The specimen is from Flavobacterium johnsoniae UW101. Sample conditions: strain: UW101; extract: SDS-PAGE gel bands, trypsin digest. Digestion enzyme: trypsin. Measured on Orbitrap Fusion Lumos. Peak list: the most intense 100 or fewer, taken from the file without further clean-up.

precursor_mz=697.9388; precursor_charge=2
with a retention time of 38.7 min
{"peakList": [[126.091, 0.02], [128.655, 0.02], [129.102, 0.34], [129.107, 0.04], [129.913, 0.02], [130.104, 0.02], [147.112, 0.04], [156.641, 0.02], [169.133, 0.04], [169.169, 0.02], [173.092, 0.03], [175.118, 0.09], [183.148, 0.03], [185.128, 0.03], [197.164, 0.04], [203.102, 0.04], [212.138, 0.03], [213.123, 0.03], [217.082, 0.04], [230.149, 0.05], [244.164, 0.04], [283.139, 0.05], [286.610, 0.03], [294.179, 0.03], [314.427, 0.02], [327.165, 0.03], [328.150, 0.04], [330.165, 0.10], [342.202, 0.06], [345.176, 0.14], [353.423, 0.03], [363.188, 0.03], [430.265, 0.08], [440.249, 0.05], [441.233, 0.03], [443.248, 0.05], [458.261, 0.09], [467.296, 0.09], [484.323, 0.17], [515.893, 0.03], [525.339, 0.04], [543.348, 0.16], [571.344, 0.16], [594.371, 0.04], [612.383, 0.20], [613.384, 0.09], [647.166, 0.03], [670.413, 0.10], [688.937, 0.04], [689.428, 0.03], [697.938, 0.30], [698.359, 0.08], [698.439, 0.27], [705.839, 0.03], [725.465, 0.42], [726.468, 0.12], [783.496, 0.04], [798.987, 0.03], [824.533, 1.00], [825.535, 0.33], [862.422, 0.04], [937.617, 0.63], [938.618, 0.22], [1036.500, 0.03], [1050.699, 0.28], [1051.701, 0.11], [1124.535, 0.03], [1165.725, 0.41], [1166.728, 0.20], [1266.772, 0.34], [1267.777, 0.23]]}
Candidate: KTDLIVIQPLVR (firm, 99%)
PTMs: none
Monoisotopic mass: 1393.8657 Da
Mass error: -1.9 ppm
Intensity explained: 84%
Backbone bonds with an ion: 9 of 11
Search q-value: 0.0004
From protein: Uncharacterized protein (Fjoh_3442, A5FEB7)
Location: 87-98
Observed mass: 1393.863 Da
Specificity: one end was not made by the enzyme
Order not shown by the fragments: P9-V11
Ions assigned: y1 = 175.118 | y4 = 484.323 | y5 = 612.383 | y6 = 725.465 | y7 = 824.533 | y8 = 937.617 | y9 = 1050.699 | y10 = 1165.725 | y11 = 1266.772 | b2 = 230.149 | b3 = 345.176 | b4 = 458.261 | b5 = 571.344 | b6 = 670.413 | b7 = 783.496 | y4-NH3 = 467.296 | b2-H2O = 212.138 | b2-NH3 = 213.123 | b3-H2O = 327.165 | b3-NH3 = 328.150 | b4-H2O = 440.249 | b4-NH3 = 441.233 | a4 = 430.265 | a5 = 543.348 | precursor-H2O 2+ = 688.937 | precursor-NH3 2+ = 689.428 | precursor 2+ = 697.938 | int. TD = 217.082 | int. TDL = 330.165 | int. DLI = 342.202 | int. TDLI = 443.248 | y5 13C = 613.384 | precursor 2+ 13C = 698.439 | y6 13C = 726.468 | y7 13C = 825.535 | y8 13C = 938.618 | y9 13C = 1051.701 | y10 13C = 1166.728 | y11 13C = 1267.777